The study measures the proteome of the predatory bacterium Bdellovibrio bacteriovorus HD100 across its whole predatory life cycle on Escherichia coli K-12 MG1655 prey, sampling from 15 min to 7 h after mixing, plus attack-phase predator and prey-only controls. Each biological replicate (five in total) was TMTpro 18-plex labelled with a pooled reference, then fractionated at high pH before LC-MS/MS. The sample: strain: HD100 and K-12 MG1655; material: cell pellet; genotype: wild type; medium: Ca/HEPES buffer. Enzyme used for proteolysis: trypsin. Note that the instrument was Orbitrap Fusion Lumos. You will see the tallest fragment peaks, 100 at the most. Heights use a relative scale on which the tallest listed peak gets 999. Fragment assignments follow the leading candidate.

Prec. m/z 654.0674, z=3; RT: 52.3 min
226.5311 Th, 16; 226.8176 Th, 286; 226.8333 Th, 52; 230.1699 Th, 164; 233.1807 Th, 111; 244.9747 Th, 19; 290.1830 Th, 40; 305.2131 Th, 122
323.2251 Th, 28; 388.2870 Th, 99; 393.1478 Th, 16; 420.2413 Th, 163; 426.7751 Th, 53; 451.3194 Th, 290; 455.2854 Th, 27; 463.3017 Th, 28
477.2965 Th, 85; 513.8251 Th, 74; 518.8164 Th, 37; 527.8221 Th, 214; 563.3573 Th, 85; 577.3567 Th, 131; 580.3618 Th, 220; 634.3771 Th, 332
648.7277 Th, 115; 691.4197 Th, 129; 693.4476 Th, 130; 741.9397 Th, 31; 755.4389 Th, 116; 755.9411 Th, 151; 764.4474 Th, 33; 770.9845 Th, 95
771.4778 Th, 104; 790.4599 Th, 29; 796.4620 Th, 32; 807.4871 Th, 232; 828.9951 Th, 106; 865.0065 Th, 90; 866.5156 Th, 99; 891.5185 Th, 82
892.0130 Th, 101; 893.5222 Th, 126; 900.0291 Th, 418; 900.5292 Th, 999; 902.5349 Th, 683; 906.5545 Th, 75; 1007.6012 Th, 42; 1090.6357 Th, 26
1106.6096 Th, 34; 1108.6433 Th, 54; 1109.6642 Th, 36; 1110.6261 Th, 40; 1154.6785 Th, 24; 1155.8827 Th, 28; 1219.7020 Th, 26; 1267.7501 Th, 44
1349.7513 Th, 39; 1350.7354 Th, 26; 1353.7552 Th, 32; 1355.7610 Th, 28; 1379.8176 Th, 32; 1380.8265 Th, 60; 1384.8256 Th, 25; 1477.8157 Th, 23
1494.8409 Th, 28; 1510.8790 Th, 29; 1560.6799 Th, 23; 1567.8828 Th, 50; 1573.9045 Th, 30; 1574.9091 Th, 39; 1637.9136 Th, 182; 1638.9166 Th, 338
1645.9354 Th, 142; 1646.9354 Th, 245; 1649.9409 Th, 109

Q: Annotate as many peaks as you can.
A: [(451.3194, "y1"), (580.3618, "y2"), (693.4476, "y3"), (807.4871, "y4"), (906.5545, "y5"), (1007.6012, "y6"), (1108.6433, "y7"), (770.9845, "y8²⁺"), (420.2413, "b1"), (426.7751, "b2²⁺"), (477.2965, "b3²⁺"), (527.8221, "b4²⁺"), (577.3567, "b5²⁺"), (1267.7501, "b6"), (634.3771, "b6²⁺"), (1380.8265, "b7"), (755.4389, "b8²⁺"), (790.4599, "y4-NH3"), (1090.6357, "y7-H2O"), (518.8164, "b4-H2O²⁺"), (305.2131, "intact tag"), (755.9411, "b8²⁺ iso1")]

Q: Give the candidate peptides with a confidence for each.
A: [TMTpro]-DK[TMTpro]TTVNLEK[TMTpro]
Probability: 0.99

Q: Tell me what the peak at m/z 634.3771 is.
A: Identity of m/z 634.3771: b6²⁺ - the first 6 residues (DKTTVN), charge 2+.

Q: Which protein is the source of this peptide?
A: Uncharacterized protein (Bd2746, Q6MJM7), residues 196 to 204.

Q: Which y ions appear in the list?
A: y1, y2, y3, y4, y5, y6, y7 and y8.

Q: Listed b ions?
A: b1, b2, b3, b4, b5, b6, b7 and b8.